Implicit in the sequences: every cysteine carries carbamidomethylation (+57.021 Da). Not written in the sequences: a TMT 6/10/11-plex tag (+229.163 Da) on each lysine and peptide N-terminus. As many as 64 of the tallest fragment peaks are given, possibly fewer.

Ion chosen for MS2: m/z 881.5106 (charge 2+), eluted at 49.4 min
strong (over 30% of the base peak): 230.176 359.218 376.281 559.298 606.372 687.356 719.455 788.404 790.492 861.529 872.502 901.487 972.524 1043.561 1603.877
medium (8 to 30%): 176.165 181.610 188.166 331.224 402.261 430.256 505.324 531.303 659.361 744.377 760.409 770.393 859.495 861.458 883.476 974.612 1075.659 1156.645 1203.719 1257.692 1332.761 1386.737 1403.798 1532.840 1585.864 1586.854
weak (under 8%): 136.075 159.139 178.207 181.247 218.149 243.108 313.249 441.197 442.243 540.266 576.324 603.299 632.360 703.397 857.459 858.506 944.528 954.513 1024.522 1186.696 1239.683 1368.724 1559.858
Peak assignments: y1 +K = 376.281 | y2 +E = 505.324 | y3 +T = 606.372 | y4 +L = 719.455 | y5 +A = 790.492 | y6 +A = 861.529 | y7 +L = 974.612 | y8 +T = 1075.659 | y9 +Q = 1203.719 | y10 +E = 1332.761 | y11 +A = 1403.798 | b1 +E = 359.218 | b2 +A = 430.256 | b3 +E = 559.298 | b4 +Q = 687.356 | b5 +T = 788.404 | b6 +L = 901.487 | b7 +A = 972.524 | b8 +A = 1043.561 | b9 +L = 1156.645 | b10 +T = 1257.692 | b11 +E = 1386.737 | y9-17 = 1186.696 | b5-18 = 770.393 | b6-18 = 883.476 | b7-18 = 954.513 | b10-18 = 1239.683 | b11-18 = 1368.724 | a1 = 331.224 | a2 = 402.261 | a3 = 531.303 | a4 = 659.361 | a5 = 760.409 | a7 = 944.528 | parent-18^2+ = 872.502
Suggested sequence: EAEQTLAALTEK
Probability correct: 99%
Modifications: only the fixed ones | Molecular formula: C71[13C]8H134N16[15N]2O26 | Precursor error: +8.0 ppm | Matched intensity: 70% | Bond coverage: 11 of 11 | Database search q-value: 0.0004 | Organism: Escherichia coli | Measured neutral mass: 1761.007 Da | Specificity: one end was not made by the enzyme

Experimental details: The biological material was derived from Escherichia coli. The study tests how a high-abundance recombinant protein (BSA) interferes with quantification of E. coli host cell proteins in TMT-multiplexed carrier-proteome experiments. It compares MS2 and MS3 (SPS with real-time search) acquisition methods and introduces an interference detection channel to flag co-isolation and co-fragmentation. Sample details: strain: DH5-alpha; material: cell lysate digest; medium: LB broth. The peptides result from digestion with trypsin. Instrument = Orbitrap Fusion; fragmentation = HCD.